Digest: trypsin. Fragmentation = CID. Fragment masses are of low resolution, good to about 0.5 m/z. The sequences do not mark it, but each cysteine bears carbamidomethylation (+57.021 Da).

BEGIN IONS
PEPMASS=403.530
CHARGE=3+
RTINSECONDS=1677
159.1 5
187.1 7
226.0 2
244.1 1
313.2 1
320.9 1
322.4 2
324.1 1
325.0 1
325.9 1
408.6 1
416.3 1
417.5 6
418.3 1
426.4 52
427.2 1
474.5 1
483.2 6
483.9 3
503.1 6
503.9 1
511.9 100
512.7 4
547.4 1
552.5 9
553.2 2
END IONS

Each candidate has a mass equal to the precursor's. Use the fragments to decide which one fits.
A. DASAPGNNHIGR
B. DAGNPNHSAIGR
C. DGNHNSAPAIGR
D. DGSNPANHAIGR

B fits best. The number of matched b and y ions is 3 for A, 9 for B, 3 for C and 4 for D.

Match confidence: almost certain
Peak assignments:
426.4  y(8)^2
483.2  y(9)^2
511.9  y(10)^2
187.1  b(2)
226.0  b(3)-H2O
159.1  a(2)